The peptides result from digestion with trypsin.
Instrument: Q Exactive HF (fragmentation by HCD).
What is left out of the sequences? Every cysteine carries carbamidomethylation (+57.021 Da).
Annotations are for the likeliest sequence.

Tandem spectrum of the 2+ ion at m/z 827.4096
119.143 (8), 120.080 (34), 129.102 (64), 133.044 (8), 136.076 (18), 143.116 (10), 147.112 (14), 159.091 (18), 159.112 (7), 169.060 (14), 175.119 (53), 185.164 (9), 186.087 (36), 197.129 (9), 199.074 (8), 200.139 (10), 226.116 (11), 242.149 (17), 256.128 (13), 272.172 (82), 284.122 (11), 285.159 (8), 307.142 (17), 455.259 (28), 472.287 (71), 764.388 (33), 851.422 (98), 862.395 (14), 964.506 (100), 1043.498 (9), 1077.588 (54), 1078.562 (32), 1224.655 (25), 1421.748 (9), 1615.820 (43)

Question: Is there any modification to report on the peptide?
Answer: None to report.

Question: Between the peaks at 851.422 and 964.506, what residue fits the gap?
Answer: Between the peaks lies a gap of 113.084, matching leucine or isoleucine (L/I), for which the residue mass is 113.084.

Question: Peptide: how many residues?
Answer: 14 amino acid residues.

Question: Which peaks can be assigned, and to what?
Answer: 175.119 -> y1; 472.287 -> y4; 764.388 -> y6; 851.422 -> y7; 964.506 -> y8; 1077.588 -> y9; 1224.655 -> y10; 186.087 -> b2; 455.259 -> y4-NH3; 169.060 -> b2-NH3; 197.129 -> internal-PV; 120.080 -> imm F; 136.076 -> imm Y

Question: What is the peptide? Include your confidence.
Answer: {"GQEDFILSYEPVTR": "confident"}